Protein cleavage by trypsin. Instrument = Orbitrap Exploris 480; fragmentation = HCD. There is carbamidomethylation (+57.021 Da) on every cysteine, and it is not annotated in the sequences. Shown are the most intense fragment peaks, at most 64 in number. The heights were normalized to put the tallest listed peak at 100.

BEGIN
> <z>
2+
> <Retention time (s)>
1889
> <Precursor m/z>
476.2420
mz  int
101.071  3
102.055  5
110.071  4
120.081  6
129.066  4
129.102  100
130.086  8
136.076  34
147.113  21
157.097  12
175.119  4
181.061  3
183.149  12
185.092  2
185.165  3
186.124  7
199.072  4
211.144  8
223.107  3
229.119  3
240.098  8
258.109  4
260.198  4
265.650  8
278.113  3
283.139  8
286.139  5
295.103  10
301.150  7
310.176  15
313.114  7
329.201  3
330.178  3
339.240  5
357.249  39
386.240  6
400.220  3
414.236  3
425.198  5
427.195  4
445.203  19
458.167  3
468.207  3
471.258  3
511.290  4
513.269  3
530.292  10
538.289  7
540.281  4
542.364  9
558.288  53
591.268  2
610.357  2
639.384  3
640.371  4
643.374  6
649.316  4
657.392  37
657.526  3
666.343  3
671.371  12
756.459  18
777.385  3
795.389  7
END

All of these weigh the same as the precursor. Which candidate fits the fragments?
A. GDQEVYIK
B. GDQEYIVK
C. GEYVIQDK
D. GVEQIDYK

Option D, GVEQIDYK.

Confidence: 99%
Assigned peaks:
* 147.113 = y1+
* 310.176 = y2+
* 425.198 = y3+
* 538.289 = y4+
* 666.343 = y5+
* 795.389 = y6+
* 157.097 = b2+
* 286.139 = b3+
* 130.086 = y1-NH3+
* 649.316 = y5-NH3+
* 777.385 = y6-H2O+
* 129.102 = a2+
* 101.071 = immonium Q
* 102.055 = immonium E
* 136.076 = immonium Y